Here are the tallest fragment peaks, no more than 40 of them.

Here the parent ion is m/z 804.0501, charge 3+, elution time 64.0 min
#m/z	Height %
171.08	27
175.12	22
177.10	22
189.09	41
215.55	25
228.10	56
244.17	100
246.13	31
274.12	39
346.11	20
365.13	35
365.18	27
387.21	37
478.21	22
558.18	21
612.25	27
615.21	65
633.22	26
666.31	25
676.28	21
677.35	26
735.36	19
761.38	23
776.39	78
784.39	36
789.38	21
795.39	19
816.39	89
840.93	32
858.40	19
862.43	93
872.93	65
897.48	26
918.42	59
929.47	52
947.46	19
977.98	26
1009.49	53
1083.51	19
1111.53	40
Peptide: STGFC[Carbamidomethyl]LIYDSVEDM[Oxidation]KKFEPK [fairly confident, 90%]
Formula: C107H164N24O35S2 | Monoisotopic mass: 2409.1232 Da | Share of listed intensity explained: 49% | Bond coverage: 7 of 19 | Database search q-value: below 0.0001 | From protein: 40S ribosomal protein S24 (Esi_0002_0192, D7FQ68) | Protein's organism: Ectocarpus siliculosus | Precursor neutral mass: 2409.128 Da
What each peak is: 171.08 b2-H2O | 189.09 b2 | 228.10 b3-H2O | 244.17 y2 | 365.13 int GFC[Carbamidomethyl] | 387.21 int C[Carbamidomethyl]LI | 478.21 int GFC[Carbamidomethyl]L | 677.35 y11^2+ | 784.39 y13-CH4SO^2+ | 816.39 y13^2+ | 840.93 y14-CH4SO^2+ | 872.93 y14^2+ | 897.48 y15-CH4SO^2+ | 929.47 y15^2+ | 1009.49 y16^2+ | 1111.53 y18^2+

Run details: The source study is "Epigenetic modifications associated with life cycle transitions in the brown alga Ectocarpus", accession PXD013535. This sample is of Ectocarpus siliculosus origin. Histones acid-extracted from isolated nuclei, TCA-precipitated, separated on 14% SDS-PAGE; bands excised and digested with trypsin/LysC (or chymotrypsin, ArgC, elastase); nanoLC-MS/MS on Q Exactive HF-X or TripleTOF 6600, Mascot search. Conditions of this sample: strain: Ec32; material: histones from isolated nuclei; extract: acid-extracted histones, SDS-PAGE gel band, protease digest. The digestion used trypsin. Which instrument and fragmentation? Q Exactive HF-X and HCD.